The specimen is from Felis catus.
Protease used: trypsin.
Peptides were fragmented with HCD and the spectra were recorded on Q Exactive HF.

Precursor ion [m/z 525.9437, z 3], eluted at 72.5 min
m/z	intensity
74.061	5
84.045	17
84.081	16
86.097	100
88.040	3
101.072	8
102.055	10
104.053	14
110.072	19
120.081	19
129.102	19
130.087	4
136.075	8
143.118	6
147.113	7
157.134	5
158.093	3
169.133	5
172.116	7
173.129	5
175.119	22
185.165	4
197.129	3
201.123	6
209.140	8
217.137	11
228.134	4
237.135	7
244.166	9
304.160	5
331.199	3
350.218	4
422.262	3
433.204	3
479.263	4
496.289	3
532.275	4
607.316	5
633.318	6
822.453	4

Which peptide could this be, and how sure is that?
HVIEQLSSGFFSPK [0.99]

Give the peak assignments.
| m/z | ion |
|---|---|
| 86.097 | immonium L/I |
| 110.072 | immonium H |
| 120.081 | immonium F |
| 129.102 | y1-H2O |
| 84.045 | immonium E-H2O |
| 84.081 | immonium K-NH3 |
| 102.055 | immonium E |
| 244.166 | y2 |
| 209.140 | a2 |
| 101.072 | immonium Q |
| 237.135 | b2 |
| 147.113 | y1 |
| 201.123 | internal LS |
| 173.129 | internal LS-CO |
| 304.160 | b5²⁺ |
| 607.316 | b5 |
| 74.061 | y1²⁺ |
| 350.218 | b3 |
| 130.087 | y1-NH3 |
| 479.263 | b4 |
| 331.199 | y3 |

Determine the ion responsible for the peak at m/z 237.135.
mz=237.135; ion=b2; description=the first 2 residues (HV), charge 1+